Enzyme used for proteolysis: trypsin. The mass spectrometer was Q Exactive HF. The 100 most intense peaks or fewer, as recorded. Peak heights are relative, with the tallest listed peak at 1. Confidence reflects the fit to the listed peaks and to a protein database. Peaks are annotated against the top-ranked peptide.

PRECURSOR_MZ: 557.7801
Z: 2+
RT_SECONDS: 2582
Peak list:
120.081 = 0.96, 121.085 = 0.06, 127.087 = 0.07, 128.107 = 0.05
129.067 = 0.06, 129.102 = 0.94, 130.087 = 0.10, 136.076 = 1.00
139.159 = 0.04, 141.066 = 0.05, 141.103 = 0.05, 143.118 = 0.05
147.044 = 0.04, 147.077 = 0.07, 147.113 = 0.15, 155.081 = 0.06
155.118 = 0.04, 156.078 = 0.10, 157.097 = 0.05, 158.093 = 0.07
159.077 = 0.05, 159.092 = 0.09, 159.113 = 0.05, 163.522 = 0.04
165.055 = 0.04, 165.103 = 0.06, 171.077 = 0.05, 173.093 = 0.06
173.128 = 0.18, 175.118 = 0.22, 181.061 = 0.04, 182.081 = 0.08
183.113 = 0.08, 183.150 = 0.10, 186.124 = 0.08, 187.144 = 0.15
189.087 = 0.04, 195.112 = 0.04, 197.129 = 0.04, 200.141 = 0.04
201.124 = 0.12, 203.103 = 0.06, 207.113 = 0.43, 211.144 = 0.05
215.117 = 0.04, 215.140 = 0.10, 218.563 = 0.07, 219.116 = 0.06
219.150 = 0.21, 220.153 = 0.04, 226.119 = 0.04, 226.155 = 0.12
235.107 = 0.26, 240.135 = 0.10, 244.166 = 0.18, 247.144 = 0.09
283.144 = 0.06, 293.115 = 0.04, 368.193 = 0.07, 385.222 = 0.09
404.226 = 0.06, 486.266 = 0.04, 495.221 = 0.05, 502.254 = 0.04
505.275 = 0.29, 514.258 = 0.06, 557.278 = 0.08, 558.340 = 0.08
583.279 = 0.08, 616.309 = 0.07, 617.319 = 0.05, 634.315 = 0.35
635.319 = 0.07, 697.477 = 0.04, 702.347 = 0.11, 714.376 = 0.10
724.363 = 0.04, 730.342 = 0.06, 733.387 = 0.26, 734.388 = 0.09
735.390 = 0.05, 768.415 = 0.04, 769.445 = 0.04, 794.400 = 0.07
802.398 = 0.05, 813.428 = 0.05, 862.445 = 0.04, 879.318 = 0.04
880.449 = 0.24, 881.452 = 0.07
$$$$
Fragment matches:
- 120.081: Imm-F
- 121.085: Imm-F isotope
- 136.076: Imm-Y
- 141.066: int TG-H2O
- 155.081: int TA-H2O
- 158.093: y1-NH3
- 159.077: int TG
- 173.093: int TA
- 175.118: y1
- 207.113: a2
- 215.117: y2-NH3
- 219.150: int FV-CO
- 220.153: int FV-CO isotope
- 235.107: b2
- 247.144: int FV
- 404.226: y4
- 505.275: y5
- 616.309: y6-H2O
- 634.315: y6
- 635.319: y6 isotope
- 733.387: y7
- 734.388: y7 isotope
- 735.390: y7 2nd isotope
- 862.445: y8-H2O
- 880.449: y8
- 881.452: y8 isotope
Best hit: AYFVETATGR (high)
Modifications: none
Elemental formula: C50H75N13O16
Calculated mass: 1113.5455 Da
Bond coverage: 6 of 9
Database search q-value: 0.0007